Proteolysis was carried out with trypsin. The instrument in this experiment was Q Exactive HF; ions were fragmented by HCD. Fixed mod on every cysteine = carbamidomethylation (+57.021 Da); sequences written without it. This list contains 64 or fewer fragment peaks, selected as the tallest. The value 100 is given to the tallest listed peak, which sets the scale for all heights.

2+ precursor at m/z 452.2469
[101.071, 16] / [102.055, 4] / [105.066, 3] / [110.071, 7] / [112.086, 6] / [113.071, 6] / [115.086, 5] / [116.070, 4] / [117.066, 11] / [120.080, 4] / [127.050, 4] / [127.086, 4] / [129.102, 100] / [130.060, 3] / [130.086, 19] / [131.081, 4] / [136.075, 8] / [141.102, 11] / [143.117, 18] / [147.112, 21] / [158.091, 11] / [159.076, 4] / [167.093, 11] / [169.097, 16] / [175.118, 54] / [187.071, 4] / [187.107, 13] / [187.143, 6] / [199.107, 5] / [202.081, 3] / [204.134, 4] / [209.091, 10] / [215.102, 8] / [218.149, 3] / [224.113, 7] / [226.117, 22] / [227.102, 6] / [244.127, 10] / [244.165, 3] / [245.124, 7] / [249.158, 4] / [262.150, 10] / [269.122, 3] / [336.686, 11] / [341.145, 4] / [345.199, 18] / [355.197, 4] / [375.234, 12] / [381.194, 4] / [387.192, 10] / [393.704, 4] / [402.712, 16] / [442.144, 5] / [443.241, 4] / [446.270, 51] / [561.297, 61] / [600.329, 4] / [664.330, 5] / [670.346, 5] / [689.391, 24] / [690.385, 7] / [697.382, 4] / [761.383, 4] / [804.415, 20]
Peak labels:
- y1, 175.118
- y2, 262.150
- y3, 375.234
- y4, 446.270
- y5, 561.297
- y6, 689.391
- y6²⁺, 345.199
- y7, 804.415
- y7²⁺, 402.712
- b2, 215.102
- y1-NH3, 158.091
- y2-NH3, 245.124
- y6-NH3²⁺, 336.686
- y7-H2O²⁺, 393.704
- a2, 187.107
- prec-H2O²⁺, 443.241
- DA-CO internal, 159.076
- DA internal, 187.071
- DK internal, 244.127
- R-NH3 immonium, 112.086
Top candidate: VDKDAISR - confident
Modified residues: none
Explained intensity: 46%
Bonds covered: 7 of 7
Precursor neutral mass: 902.479 Da